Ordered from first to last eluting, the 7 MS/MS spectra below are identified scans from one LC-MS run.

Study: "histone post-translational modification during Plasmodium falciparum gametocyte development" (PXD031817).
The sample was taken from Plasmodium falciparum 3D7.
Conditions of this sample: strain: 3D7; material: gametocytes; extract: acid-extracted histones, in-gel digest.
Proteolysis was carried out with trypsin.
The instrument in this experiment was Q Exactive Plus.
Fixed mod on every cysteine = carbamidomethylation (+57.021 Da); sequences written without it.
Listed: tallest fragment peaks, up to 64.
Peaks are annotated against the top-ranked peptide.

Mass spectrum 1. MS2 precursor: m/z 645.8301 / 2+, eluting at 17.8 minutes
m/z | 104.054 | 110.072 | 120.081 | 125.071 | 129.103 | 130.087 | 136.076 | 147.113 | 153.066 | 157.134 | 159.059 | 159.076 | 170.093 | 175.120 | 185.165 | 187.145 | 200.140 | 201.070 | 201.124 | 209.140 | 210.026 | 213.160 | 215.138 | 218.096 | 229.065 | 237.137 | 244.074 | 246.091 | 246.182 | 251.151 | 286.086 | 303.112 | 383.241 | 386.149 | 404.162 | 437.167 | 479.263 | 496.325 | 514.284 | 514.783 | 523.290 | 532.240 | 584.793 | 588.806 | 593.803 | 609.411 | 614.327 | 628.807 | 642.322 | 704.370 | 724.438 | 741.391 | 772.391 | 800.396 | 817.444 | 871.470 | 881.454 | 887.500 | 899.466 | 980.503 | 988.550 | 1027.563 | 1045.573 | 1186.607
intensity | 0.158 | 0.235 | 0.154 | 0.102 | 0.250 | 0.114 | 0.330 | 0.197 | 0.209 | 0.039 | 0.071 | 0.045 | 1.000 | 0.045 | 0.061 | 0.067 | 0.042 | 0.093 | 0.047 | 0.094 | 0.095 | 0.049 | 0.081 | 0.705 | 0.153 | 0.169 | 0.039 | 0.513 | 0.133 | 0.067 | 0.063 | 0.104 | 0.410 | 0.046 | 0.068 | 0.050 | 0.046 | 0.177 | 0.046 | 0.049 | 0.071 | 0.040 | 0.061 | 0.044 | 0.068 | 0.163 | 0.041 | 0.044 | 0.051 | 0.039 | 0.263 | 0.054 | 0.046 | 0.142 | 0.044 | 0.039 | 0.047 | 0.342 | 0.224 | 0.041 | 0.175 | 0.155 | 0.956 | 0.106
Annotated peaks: y9 = 1045.573, a2 = 218.096, b2 = 246.091, y3 = 383.241, y7 = 887.500, Imm-Y = 136.076, y6 = 724.438, y1-H2O = 129.103, Imm-H = 110.072, y1 = 147.113, y4 = 496.325, y8 = 988.550, int(HV) = 237.137, y5 = 609.411, Imm-M = 104.054, y9-H2O = 1027.563, b2-NH3 = 229.065, y2 = 246.182, y1-NH3 = 130.087, b3 = 303.112, int(HV-CO) = 209.140, y9²⁺ = 523.290, b4 = 404.162, int(IH) = 251.151, b3-NH3 = 286.086, int(GTYD) = 437.167, y9-H2O²⁺+i = 514.783, b4-H2O = 386.149, int(DIIH) = 479.263, y9-H2O²⁺ = 514.284, int(GT) = 159.076, y10²⁺ = 588.806
Proposed peptide: NMGTYDIIHVK - firm, 99%
Calculated mass: 1289.6438 Da
Bond coverage: 10 of 10
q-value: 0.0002
Order not shown by the fragments: none

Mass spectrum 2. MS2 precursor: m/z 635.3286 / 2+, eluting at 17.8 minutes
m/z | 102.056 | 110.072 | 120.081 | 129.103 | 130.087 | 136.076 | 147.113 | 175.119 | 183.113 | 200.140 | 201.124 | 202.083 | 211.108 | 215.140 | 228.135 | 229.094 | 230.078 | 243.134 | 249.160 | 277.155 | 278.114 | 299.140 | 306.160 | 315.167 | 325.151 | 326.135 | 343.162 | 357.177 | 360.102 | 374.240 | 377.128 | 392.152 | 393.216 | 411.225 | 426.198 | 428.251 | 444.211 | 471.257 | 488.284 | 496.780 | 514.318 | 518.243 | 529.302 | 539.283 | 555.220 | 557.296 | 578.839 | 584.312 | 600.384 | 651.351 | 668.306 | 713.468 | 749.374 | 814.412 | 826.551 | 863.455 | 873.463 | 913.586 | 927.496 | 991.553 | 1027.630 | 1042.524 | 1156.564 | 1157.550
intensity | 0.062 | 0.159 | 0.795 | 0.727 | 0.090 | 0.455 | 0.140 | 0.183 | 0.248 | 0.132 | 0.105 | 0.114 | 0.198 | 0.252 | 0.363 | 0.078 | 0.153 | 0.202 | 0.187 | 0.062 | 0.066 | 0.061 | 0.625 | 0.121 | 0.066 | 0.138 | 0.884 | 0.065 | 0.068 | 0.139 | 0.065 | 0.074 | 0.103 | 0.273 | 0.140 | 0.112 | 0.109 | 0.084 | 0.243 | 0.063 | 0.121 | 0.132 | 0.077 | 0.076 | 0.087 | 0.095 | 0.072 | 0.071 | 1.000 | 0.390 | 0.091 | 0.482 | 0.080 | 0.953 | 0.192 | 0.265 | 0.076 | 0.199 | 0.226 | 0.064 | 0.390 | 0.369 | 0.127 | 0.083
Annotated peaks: y6 = 814.412, b3 = 343.162, y1-H2O = 129.103, Imm-Y = 136.076, y5 = 651.351, y8 = 1042.524, b2 = 228.135, y4 = 488.284, y7 = 927.496, b2-NH3 = 211.108, y1 = 147.113, y3 = 374.240, b3-NH3 = 326.135, a2 = 200.140, y9 = 1156.564, a3 = 315.167, y1-NH3 = 130.087, int(YYNN) = 555.220, y4-NH3 = 471.257, b3-H2O = 325.151
Proposed peptide: LNDIYYNNLK - firm, 99%
Calculated mass: 1268.6401 Da
Bond coverage: 8 of 9
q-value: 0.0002
Order not shown by the fragments: N8-L9

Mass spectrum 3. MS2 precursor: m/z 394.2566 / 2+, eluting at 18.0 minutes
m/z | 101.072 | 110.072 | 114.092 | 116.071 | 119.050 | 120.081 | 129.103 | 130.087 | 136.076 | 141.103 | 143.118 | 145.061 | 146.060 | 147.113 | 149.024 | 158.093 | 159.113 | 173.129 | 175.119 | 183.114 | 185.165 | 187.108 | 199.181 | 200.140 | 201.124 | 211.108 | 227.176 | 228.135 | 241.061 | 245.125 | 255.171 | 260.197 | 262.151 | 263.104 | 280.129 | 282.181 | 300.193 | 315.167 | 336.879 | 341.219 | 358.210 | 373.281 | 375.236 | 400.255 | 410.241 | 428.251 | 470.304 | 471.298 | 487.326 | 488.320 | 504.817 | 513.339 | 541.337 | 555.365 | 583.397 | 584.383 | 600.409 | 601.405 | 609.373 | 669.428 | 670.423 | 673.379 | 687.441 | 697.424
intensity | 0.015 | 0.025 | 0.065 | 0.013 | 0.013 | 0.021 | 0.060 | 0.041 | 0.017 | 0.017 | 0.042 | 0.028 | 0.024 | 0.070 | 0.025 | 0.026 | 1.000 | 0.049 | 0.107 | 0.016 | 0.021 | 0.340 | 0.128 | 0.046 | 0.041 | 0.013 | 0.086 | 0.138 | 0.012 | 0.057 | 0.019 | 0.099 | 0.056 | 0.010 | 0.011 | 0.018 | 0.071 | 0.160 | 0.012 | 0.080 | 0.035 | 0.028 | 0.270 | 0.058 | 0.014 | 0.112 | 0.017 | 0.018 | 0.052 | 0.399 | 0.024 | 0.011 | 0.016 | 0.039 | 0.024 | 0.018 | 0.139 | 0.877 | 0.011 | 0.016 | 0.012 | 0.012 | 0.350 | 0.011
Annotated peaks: a2 = 159.113, y5 = 601.405, y4 = 488.320, b2 = 187.108, y3 = 375.236, int(LL-CO) = 199.181, y1 = 175.119, int(LL) = 227.176, b3 = 300.193, y2-NH3 = 245.125, y2 = 262.151, int(LS-CO) = 173.129, int(LS) = 201.124, y3-NH3 = 358.210, y1-NH3 = 158.093, y5-H2O = 583.397, b3-H2O = 282.181, y4-NH3 = 471.298, y5-NH3 = 584.383, int(LS-H2O) = 183.114
Proposed peptide: SVLLLSR - good, 95%
Calculated mass: 786.4963 Da
Bond coverage: 5 of 6
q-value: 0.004
Order not shown by the fragments: S1-V2

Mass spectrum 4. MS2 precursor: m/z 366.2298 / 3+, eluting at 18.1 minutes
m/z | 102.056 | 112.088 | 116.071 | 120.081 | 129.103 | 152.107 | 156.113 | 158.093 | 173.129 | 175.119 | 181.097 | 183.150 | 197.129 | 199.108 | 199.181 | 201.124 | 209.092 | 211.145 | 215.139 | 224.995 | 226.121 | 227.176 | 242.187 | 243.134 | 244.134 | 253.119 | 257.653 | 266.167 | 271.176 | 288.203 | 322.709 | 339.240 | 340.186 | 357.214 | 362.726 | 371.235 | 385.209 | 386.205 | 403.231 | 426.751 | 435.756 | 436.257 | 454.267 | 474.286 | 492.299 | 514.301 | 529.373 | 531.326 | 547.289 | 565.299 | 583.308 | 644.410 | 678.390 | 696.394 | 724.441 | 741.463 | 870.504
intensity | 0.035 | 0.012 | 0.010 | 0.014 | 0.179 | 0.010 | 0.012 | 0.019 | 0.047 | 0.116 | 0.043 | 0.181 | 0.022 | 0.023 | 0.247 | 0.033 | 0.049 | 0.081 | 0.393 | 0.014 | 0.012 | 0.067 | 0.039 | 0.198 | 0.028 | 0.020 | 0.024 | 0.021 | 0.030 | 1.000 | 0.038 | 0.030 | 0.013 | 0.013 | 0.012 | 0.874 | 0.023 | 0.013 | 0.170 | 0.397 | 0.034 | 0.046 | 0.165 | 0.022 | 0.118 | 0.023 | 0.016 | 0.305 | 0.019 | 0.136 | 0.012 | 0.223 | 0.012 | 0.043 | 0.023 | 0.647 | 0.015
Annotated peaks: y2 = 288.203, y6²⁺ = 371.235, y6 = 741.463, y7-H2O²⁺ = 426.751, int(LE-CO) = 215.139, y4 = 531.326, a2 = 199.181, y5 = 644.410, int(LE) = 243.134, int(PL-CO) = 183.150, y3 = 403.231, int(PLKD) = 454.267, y8²⁺ = 492.299, y1 = 175.119, int(PL) = 211.145, b2 = 227.176, int(LK) = 242.187, y5²⁺ = 322.709, Imm-E = 102.056, y7²⁺ = 435.756, int(PLK) = 339.240, y2-NH3 = 271.176, y4-NH3²⁺ = 257.653, y6-NH3 = 724.441, y4-NH3 = 514.301, y4²⁺ = 266.167, y1-NH3 = 158.093, y7 = 870.504, y3-NH3 = 386.205, int(LEP) = 340.186, int(LKD) = 357.214, y6-NH3²⁺ = 362.726, Imm-R-NH3 = 112.088
Proposed peptide: ILEPLKDLR - firm, 99%
Calculated mass: 1095.6652 Da
Bond coverage: 8 of 8
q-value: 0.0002
Order not shown by the fragments: none

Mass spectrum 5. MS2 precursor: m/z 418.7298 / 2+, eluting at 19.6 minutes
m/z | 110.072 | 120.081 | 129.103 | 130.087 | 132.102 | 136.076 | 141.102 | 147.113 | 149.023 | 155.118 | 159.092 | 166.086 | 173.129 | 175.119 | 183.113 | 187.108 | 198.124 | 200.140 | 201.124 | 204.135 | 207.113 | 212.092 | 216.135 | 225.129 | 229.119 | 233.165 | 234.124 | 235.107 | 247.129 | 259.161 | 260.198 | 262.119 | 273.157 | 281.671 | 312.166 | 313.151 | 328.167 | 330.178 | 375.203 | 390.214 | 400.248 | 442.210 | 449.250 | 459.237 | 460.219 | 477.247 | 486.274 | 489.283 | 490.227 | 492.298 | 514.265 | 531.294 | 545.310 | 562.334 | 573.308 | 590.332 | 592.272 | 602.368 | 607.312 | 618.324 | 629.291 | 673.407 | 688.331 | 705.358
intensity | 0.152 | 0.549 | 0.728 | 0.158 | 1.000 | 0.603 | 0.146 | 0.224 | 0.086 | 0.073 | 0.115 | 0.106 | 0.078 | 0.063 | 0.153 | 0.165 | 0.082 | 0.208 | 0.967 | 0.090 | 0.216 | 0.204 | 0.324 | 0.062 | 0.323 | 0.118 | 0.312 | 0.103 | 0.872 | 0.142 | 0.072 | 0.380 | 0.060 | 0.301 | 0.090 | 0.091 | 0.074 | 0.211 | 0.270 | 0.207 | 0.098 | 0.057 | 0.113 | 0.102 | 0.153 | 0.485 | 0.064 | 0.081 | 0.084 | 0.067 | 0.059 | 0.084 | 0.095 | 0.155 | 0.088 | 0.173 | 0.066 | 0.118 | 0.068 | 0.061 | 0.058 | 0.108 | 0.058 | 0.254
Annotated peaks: y1 = 132.102, y2 = 247.129, Imm-F = 120.081, b4 = 477.247, b2 = 216.135, y2-H2O = 229.119, int(NFI) = 375.203, b6 = 705.358, b3 = 330.178, int(KNF) = 390.214, b5 = 590.332, a5 = 562.334, b4-NH3 = 460.219, a4 = 449.250, b4-H2O = 459.237, b3-NH3 = 313.151, b3-H2O = 312.166, b5-NH3 = 573.308, b2-H2O = 198.124, b6-NH3 = 688.331
Proposed peptide: SKNFIDI - good, 95%
Calculated mass: 835.4440 Da
Bond coverage: 5 of 6
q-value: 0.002
Order not shown by the fragments: S1-K2

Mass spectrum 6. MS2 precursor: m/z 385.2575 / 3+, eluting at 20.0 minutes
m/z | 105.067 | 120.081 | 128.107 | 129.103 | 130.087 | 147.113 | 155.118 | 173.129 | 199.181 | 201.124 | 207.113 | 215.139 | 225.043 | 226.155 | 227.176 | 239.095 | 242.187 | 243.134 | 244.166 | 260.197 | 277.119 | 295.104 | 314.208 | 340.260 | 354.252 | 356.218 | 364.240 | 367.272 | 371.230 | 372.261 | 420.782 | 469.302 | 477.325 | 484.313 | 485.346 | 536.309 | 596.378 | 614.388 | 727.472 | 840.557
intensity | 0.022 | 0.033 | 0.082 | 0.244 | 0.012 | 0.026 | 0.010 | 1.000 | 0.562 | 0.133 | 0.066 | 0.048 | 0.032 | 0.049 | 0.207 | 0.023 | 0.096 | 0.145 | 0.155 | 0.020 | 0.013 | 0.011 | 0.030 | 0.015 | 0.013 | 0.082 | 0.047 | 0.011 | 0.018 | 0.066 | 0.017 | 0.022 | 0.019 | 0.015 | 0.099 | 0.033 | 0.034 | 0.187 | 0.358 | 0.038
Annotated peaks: a2 = 173.129, int(IL-CO) = 199.181, y6 = 727.472, y1-H2O = 129.103, int(IL) = 227.176, y5 = 614.388, y2 = 244.166, int(IE) = 243.134, b2 = 201.124, y4 = 485.346, int(IK) = 242.187, int(IIE) = 356.218, y3 = 372.261, y2-H2O = 226.155, int(IE-CO) = 215.139, y6²⁺ = 364.240, y7 = 840.557, y5-H2O = 596.378, b3 = 314.208, y1 = 147.113, int(LIIE) = 469.302, y8²⁺ = 477.325, int(EIK) = 371.230, y7²⁺ = 420.782, int(ILI) = 340.260, int(IEIK) = 484.313, y3-H2O = 354.252, y1-NH3 = 130.087
Proposed peptide: SILIIEIKPK - firm, 99%
Calculated mass: 1152.7482 Da
Bond coverage: 8 of 9
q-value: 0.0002
Order not shown by the fragments: S1-I2

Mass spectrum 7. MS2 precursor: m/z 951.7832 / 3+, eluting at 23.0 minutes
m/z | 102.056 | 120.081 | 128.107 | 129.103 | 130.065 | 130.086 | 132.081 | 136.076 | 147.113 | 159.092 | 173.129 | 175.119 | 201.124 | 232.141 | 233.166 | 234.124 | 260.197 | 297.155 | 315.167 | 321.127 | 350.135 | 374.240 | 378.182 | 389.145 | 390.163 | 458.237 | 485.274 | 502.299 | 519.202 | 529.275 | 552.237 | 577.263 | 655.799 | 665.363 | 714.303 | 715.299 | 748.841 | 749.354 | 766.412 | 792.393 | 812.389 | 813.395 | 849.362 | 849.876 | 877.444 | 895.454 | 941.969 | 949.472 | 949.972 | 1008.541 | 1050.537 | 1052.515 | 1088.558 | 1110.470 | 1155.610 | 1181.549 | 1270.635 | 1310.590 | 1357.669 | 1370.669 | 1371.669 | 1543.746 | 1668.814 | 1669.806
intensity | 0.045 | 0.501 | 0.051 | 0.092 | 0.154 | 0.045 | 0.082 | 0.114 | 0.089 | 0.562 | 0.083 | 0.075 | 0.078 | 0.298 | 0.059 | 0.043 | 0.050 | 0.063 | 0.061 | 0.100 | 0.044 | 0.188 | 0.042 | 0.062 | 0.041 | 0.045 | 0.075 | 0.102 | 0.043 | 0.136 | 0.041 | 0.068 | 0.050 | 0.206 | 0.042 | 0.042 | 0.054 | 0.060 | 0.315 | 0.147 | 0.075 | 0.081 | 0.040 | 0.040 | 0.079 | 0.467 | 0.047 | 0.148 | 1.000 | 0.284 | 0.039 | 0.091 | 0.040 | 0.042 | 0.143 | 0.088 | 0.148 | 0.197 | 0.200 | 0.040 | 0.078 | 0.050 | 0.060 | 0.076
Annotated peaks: Imm-W = 159.092, Imm-F = 120.081, y7 = 895.454, y6 = 766.412, y8 = 1008.541, y5 = 665.363, y11 = 1357.669, b11 = 1310.590, y3 = 374.240, y10 = 1270.635, b7 = 792.393, y9 = 1155.610, Imm-Y = 136.076, y4 = 502.299, y1-H2O = 129.103, b9 = 1052.515, y1 = 147.113, b10 = 1181.549, a2 = 173.129, y7-H2O = 877.444, b2 = 201.124, y4-NH3 = 485.274, b5 = 577.263, b3-H2O = 297.155, int(WSD) = 389.145, b3 = 315.167, b12²⁺ = 748.841, b11²⁺ = 655.799, y2 = 260.197, y12 = 1543.746, y1-NH3 = 130.086, Imm-E = 102.056, int(SDF) = 350.135, b14²⁺ = 849.876
Proposed peptide: VTNFDKSPYEEWSDFLETYQNLK - firm, 99%
Calculated mass: 2852.3181 Da
Bond coverage: 18 of 22
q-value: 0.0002
Order not shown by the fragments: V1-T2, F4-D5, K6-S7, P8-Y9